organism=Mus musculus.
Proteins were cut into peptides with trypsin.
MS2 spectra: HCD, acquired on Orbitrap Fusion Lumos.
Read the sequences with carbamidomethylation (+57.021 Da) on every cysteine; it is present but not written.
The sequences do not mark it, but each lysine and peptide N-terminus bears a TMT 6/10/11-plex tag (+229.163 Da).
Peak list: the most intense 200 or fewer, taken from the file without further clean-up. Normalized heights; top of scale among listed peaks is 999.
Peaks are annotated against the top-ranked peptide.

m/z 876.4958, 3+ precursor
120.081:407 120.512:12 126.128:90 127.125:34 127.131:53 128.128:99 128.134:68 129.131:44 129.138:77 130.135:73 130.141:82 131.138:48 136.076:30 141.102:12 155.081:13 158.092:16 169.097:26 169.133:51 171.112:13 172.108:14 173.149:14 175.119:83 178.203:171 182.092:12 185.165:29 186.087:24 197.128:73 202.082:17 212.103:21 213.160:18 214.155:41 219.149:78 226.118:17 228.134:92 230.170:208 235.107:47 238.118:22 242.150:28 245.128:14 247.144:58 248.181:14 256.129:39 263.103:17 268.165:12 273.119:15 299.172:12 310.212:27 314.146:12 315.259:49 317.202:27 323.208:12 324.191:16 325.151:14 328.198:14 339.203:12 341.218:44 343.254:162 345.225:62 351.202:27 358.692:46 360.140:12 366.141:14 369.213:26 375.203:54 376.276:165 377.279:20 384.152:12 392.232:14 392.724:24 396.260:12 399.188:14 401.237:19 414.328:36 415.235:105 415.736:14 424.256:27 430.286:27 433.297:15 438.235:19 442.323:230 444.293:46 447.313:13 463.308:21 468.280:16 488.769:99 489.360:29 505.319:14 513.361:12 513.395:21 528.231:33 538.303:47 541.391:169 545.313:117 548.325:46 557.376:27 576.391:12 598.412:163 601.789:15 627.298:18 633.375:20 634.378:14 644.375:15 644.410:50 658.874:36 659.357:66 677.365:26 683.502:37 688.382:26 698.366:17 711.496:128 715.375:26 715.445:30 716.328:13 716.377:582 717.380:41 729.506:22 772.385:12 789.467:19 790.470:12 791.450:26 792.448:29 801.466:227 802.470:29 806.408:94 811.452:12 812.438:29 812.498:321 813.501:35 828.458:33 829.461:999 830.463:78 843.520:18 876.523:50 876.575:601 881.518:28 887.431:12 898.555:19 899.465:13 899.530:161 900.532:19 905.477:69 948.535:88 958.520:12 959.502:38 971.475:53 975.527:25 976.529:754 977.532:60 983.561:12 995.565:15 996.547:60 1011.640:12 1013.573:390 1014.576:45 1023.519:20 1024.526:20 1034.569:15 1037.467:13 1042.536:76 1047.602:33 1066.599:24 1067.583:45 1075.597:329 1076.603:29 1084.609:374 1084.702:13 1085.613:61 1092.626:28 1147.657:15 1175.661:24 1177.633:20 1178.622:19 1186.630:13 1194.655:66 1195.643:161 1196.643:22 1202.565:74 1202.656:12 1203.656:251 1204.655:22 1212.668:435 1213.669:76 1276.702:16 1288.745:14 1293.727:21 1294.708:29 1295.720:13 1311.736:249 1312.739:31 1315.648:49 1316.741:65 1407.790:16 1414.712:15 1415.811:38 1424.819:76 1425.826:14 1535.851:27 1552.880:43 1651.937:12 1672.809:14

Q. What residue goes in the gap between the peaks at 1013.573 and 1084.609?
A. Observed 71.036, residue mass 71.037, matched to alanine (A).

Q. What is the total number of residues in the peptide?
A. Peptide length = 23 residues.

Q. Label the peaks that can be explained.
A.
- 175.119: y1
- 345.225: y3
- 444.293: y4
- 557.376: y5
- 644.410: y6
- 715.445: y7
- 812.498: y8
- 899.530: y9
- 1013.573: y10
- 1084.609: y11
- 1212.668: y12
- 1311.736: y13
- 1424.819: y14
- 1552.880: y15
- 1651.937: y16
- 317.202: b1
- 430.286: b2
- 545.313: b3
- 659.357: b4
- 716.377: b5
- 829.461: b6
- 976.529: b7
- 1075.597: b8
- 1203.656: b9
- 1316.741: b10
- 1415.811: b11
- 158.092: y1-NH3
- 328.198: y3-NH3
- 881.518: y9-H2O
- 995.565: y10-H2O
- 996.547: y10-NH3
- 1066.599: y11-H2O
- 1067.583: y11-NH3
- 1194.655: y12-H2O
- 1195.643: y12-NH3
- 1293.727: y13-H2O
- 1294.708: y13-NH3
- 1407.790: y14-NH3
- 1535.851: y15-NH3
- 698.366: b5-H2O
- 811.452: b6-H2O
- 812.438: b6-NH3
- 958.520: b7-H2O
- 959.502: b7-NH3
- 1186.630: b9-NH3
- 688.382: a5
- 801.466: a6
- 948.535: a7
- 1047.602: a8
- 1175.661: a9
- 1288.745: a10
- 141.102: int(PA-CO)
- 169.097: int(PA)
- 171.112: int(GI)
- 185.165: int(LV-CO)
- 186.087: int(AN)
- 202.082: int(NS)
- 213.160: int(LV)
- 214.155: int(QL-CO)
- 219.149: int(FV-CO)
- 228.134: int(VQ)
- 238.118: int(SPA-H2O)
- 242.150: int(QL)
- 247.144: int(FV)
- 256.129: int(SPA)
- 273.119: int(ANS)
- 299.172: int(VQA)
- 314.146: int(QAN)
- 341.218: int(VQL)
- 369.213: int(PASL)
- 375.203: int(FVQ)
- 468.280: int(PASLV)
- 120.081: imm. F
- 230.170: cleaved tag
- 126.128: reporter ion
- 127.125: reporter ion
- 127.131: reporter ion
- 128.128: reporter ion
- 128.134: reporter ion
- 129.131: reporter ion
- 129.138: reporter ion
- 130.135: reporter ion
- 130.141: reporter ion
- 131.138: reporter ion
- 717.380: b5 13C
- 802.470: a6 13C
- 813.501: y8 13C
- 830.463: b6 13C
- 900.532: y9 13C
- 977.532: b7 13C
- 1014.576: y10 13C
- 1076.603: b8 13C
- 1085.613: y11 13C
- 1196.643: y12-NH3 13C
- 1204.655: b9 13C
- 1213.669: y12 13C
- 1295.720: y13-NH3 13C
- 1312.739: y13 13C
- 1425.826: y14 13C

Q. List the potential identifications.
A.
1. SIDNGIFVQLVQANSPASLVGLR 99%

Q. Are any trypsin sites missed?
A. None.

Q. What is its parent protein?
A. Syntenin-1 (Sdcbp, O08992), residues 132 to 154.